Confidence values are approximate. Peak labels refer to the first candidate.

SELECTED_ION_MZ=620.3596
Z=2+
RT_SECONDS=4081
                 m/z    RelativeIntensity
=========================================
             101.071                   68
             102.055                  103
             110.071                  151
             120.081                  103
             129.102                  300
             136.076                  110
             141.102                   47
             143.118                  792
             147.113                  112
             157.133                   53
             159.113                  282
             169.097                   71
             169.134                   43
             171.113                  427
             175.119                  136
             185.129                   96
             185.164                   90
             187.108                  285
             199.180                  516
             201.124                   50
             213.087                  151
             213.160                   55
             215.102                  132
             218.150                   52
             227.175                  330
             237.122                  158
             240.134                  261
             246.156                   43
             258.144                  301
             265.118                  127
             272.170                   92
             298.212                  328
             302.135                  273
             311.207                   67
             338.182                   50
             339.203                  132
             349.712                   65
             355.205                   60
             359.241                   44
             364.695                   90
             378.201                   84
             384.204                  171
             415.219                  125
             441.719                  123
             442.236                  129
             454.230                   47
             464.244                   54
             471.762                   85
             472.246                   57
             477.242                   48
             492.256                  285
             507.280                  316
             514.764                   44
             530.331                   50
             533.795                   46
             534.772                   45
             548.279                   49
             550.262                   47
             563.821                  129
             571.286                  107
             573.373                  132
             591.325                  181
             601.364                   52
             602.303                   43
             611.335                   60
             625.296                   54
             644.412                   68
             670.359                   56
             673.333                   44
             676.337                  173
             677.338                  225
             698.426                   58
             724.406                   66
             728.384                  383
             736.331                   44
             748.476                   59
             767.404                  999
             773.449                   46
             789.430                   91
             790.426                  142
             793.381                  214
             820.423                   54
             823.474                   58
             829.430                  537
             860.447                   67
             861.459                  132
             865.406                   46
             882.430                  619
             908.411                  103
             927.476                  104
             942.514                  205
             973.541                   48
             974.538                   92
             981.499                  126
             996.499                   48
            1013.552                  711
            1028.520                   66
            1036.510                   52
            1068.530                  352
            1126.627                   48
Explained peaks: y1 +R (175.12), y2 +P (272.17), y4 +GY (492.26), y5 +V (591.33), y6 +H (728.38), y6++ (364.70), y7 +T (829.43), y7++ (415.22), y8 +L (942.51), y8++ (471.76), y9 +A (1013.55), y9++ (507.28), y10 +I (1126.63), y10++ (563.82), b2 +II (227.18), b3 +A (298.21), b7 (748.48), a2 (199.18), int. THV (338.18), immonium H (110.07), immonium Y (136.08)
Candidate: IIALTHVGYPR, probable
Modifications: none
Elemental formula: C58H94N16O14
Monoisotopic mass: 1238.7135 Da
Error: -7.2 ppm
Share of listed intensity explained: 32%
Observed mass: 1238.705 Da
Stretches of unproven order: G8-Y9
Probable co-eluting peptide: TYLALGAAGTSGR, 2+, precursor 619.33. Ions: b2 (265.12), b3 (378.20), y5 (477.24), y6 (548.28), y8 (676.34), y11 (973.54)

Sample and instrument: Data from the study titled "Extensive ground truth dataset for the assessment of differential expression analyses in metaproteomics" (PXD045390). Proteins were digested with trypsin. Instrument and fragmentation method: Orbitrap Exploris 480, HCD.